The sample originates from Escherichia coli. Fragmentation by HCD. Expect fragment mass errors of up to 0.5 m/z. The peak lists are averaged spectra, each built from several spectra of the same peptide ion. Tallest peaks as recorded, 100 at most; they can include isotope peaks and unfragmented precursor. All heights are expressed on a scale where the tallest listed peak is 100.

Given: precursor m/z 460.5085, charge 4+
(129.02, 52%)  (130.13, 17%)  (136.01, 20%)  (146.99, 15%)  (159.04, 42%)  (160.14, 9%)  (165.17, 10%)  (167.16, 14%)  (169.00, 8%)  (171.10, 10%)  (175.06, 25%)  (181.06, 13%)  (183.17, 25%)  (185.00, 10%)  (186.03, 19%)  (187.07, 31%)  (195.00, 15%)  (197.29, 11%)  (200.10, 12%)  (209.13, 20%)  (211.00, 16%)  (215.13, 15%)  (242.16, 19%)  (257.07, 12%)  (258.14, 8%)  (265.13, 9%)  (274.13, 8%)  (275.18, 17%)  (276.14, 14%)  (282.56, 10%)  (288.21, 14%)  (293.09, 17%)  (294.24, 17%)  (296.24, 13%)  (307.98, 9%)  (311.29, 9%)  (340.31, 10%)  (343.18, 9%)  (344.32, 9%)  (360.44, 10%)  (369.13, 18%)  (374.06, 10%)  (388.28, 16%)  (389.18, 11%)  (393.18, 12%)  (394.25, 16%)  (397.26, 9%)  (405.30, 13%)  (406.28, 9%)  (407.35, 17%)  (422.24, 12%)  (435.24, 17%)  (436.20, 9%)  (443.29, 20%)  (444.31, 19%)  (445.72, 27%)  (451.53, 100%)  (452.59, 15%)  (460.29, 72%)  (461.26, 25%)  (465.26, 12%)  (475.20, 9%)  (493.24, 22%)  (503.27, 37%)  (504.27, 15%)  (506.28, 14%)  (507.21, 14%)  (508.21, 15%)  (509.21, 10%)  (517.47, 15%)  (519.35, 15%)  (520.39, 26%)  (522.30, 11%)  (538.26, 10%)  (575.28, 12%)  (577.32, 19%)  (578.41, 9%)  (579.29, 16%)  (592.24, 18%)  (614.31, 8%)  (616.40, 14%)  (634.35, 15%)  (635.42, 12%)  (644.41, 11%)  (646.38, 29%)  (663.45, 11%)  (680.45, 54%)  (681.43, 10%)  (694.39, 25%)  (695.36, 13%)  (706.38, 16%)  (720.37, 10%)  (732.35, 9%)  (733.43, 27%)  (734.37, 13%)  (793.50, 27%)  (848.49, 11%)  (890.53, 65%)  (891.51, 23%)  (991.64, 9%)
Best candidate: AQGHVVAGQTPLYEIKK
Chance of being right: 99%
Mods: none; Chemical formula: C83H135N23O24; Theoretical neutral mass: 1838.0050 Da; Share of listed intensity explained: 24%; Order taken from the database: A1-Q2, A7-G8
Annotation:
129.02	y1-H2O or b3^2
136.01	imm. Y
146.99	y1
200.10	b2
257.07	b3
275.18	y2
388.28	y3
394.25	b4
475.20	b10^2 or b5-H2O
493.24	b5
517.47	y4
592.24	b6
680.45	y5
681.43	y5 isotope
720.37	b8
793.50	y6
848.49	b9
890.53	y7
891.51	y7 isotope
991.64	y8